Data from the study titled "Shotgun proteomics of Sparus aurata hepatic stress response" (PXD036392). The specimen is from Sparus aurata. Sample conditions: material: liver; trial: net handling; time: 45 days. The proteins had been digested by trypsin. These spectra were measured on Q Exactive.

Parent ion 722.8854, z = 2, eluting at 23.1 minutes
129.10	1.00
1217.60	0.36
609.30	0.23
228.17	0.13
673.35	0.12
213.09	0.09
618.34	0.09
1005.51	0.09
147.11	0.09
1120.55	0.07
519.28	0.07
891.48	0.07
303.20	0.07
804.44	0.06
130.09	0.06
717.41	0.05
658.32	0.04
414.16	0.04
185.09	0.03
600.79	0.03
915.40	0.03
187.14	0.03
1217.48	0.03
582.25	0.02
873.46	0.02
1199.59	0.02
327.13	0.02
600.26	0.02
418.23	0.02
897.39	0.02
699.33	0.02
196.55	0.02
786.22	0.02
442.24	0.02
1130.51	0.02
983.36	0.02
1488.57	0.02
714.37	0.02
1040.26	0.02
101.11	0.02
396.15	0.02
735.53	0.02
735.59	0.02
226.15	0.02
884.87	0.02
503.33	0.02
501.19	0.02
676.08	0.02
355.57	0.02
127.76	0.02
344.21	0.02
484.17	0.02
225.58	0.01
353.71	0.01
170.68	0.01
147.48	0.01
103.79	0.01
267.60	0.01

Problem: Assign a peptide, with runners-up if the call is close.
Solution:
1) VKPDNSSVVTDGVK 99%

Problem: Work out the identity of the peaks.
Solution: y1-H2O 129.10; y12 1217.60; y12++ 609.30; b2 228.17; y13++ 673.35; int PD 213.09; y6 618.34; y10 1005.51; y1 147.11; y11 1120.55; y5 519.28; y9 891.48; y3 303.20; y8 804.44; y1-NH3 130.09; y7 717.41; int PDNS 414.16; int PD-CO 185.09; y12-NH3++ 600.79; b12 1199.59; int PDN 327.13; y4 418.23; p-NH3++ 714.37; Imm-K 101.11; int KP 226.15; int PDNSS 501.19

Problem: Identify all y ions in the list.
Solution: y1, y3, y4, y5, y6, y7, y8, y9, y10, y11, y12 and y13.

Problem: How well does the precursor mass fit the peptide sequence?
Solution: Theoretical m/z = 722.8857, thus error = -0.5 ppm.

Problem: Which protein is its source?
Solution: Electron transfer flavoprotein subunit beta (ETFB, A0A671Y1S7), residues 21 to 34.

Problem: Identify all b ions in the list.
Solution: b2 and b12.